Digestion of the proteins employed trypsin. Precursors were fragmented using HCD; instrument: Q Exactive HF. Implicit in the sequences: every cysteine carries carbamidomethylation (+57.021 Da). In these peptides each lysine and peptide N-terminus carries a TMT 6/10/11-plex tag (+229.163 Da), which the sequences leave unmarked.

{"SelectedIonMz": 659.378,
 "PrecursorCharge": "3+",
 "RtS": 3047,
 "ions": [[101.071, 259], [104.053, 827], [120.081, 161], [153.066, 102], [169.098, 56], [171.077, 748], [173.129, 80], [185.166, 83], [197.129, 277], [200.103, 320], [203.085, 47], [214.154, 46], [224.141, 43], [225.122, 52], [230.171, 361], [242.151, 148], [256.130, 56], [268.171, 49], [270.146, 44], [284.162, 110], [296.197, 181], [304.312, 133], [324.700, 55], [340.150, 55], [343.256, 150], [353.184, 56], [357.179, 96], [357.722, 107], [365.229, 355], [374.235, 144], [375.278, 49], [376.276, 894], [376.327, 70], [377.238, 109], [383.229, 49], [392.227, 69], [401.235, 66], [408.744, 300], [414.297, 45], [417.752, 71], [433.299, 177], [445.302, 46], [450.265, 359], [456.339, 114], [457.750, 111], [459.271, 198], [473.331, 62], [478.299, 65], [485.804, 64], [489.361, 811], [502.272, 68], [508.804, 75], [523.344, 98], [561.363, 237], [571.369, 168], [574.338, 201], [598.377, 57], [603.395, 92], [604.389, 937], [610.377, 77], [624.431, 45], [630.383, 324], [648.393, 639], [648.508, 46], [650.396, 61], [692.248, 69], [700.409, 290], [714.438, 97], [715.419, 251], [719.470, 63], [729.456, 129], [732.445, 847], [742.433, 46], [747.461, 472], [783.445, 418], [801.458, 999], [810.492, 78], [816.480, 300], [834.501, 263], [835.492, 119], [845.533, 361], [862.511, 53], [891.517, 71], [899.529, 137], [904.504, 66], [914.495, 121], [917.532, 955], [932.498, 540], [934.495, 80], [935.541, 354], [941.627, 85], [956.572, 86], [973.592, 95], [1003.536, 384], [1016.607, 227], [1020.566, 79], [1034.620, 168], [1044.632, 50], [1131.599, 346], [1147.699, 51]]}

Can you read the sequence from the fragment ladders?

Neutral precursor mass: 1975.112 Da, from m/z 659.378 at charge 3+.

y series | from C-terminus | start H2O + H+ (19.018):
y1 376.276: +357.258 = K(+229.16)
y2 489.361: +113.085 = L/I
y3 604.389: +115.028 = D
y4 732.445: +128.056 = Q
y5 845.533: +113.088 = L/I
y6 973.592: +128.059 = Q
y7 1044.632: +71.040 = A
What remains between the final y ion and the whole peptide (MH+)? 931.49 = an unread stretch

The b series goes from the N-terminus, and its starting value is a proton (1.007):
b1 343.256: +342.249 = L/I with the terminal +229.16
b2 456.339: +113.083 = L/I
b3 571.369: +115.030 = D
b4 700.409: +129.040 = E
b5 801.458: +101.049 = T
b6 932.498: +131.040 = M
b7 1003.536: +71.038 = A
b8 1131.599: +128.063 = Q

The peptide that matches is IIDETMAQLQDLK, with a calculated mass of 1975.107 Da. Note that the steps do not separate L from I.

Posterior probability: 0.99
Annotation: b_5 801.458; y_3 604.389; y_1 376.276; y_4 732.445; imm(M) 104.053; y_2 489.361; b_6 932.498; b_5-H2O 783.445; b_7 1003.536; tag ion 230.171; y_5 845.533; b_8 1131.599; int AQ 200.103; b_4 700.409; imm(Q) 101.071; y_4-NH3 715.419; b_3 571.369; b_1 343.256; int QL 242.151; b_6-H2O 914.495; b_2 456.339; y_4-H2O^2+ 357.722; y_4-H2O 714.438; int LQD 357.179; y_6 973.592; y_6-NH3 956.572; a_6 904.504; y_6-H2O^2+ 478.299; y_7 1044.632; int MA 203.085; int QL-CO 214.154